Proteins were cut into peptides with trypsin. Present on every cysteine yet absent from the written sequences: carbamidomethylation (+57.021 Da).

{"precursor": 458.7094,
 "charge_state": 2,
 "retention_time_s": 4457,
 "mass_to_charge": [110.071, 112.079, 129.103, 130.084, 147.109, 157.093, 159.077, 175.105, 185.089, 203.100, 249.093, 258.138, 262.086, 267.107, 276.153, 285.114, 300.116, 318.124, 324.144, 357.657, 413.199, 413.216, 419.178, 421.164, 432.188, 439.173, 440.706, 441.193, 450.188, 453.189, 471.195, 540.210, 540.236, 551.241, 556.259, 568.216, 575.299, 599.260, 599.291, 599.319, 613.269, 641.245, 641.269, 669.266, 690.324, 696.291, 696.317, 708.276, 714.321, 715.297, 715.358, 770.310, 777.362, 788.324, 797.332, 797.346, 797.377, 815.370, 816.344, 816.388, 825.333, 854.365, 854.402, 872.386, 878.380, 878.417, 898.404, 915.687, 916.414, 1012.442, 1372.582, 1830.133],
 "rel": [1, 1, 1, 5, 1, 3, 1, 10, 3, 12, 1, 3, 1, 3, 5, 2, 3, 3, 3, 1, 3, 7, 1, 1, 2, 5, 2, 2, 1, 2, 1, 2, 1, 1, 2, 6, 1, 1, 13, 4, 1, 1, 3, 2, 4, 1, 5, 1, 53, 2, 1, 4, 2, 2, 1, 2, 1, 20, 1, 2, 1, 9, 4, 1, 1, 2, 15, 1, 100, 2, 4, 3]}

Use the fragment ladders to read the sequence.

The precursor, m/z 458.7094 with charge state 2+, has neutral mass 915.404 Da.

y ladder (C-terminus first), start = water + proton (19.018):
y2 276.153: +257.135 = a mass that would fit A + W, or E + K, or R + T
y3 413.216: +137.063 = H
y4 599.291: +186.075 = W
y5 714.321: +115.030 = D
y6 815.370: +101.049 = T
What remains between the final y ion and the whole peptide (MH+)? 101.04 = T

The b ions, taken from the N-terminus, build up from a proton (1.007):
b2 203.100: +202.093 = a mass that would fit A + M, or T + T
b3 318.124: +115.024 = D
b5 641.269: +323.145 = a mass that would fit H + W
b6 770.310: +129.041 = E
Delta mass, final b ion to full peptide (MH+ minus water): 128.09 = K

Answer: the peptide is TTDWHEK, with calculated mass 915.409 Da.

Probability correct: 0.99
Fragment ions:
mz,ion
276.153,y2
413.216,y3
599.291,y4
714.321,y5
815.370,y6
203.100,b2
318.124,b3
641.269,b5
770.310,b6
129.103,y1-H2O
130.084,y1-NH3
696.317,y5-H2O
797.346,y6-H2O
185.089,b2-H2O
300.116,b3-H2O
175.105,a2
613.269,a5
916.414,p
439.173,int DWH
453.189,int WHE
568.216,int DWHE
110.071,imm H